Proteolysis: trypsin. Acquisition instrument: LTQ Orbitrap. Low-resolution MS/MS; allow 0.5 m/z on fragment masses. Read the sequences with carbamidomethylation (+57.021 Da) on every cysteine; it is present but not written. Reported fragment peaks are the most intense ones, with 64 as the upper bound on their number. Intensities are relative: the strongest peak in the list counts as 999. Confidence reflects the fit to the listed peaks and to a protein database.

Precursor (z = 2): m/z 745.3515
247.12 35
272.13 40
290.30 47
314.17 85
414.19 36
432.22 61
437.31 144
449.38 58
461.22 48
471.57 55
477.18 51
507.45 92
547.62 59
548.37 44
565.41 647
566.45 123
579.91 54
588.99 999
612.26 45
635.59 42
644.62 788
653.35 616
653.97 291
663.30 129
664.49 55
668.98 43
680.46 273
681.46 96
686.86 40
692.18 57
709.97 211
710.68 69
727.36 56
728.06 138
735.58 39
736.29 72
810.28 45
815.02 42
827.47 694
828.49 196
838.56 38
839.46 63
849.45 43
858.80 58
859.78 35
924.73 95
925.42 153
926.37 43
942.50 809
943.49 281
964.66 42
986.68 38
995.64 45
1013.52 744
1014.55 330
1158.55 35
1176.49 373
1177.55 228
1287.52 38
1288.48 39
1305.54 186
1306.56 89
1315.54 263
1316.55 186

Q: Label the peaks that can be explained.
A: 290.30 y2; 437.31 y3; 565.41 y4; 680.46 y5; 827.47 y6; 414.19 y6++; 942.50 y7; 1013.52 y8; 507.45 y8++; 1176.49 y9; 588.99 y9++; 1305.54 y10; 653.35 y10++; 709.97 y11++; 314.17 b3; 477.18 b4; 663.30 b6; 925.42 b8; 1315.54 b11; 272.13 y2-H2O; 995.64 y8-H2O; 1158.55 y9-H2O; 449.38 a4; 566.45 y4 13C; 664.49 b6 13C; 681.46 y5 13C; 828.49 y6 13C; 926.37 b8 13C; 943.49 y7 13C; 1014.55 y8 13C; 1177.55 y9 13C; 1306.56 y10 13C; 1316.55 b11 13C

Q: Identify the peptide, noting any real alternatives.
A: ALEYADFDKFDR
Probability: 99%

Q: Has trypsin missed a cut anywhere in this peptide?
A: 1, after K9.

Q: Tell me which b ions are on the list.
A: b3, b4, b6, b8 and b11.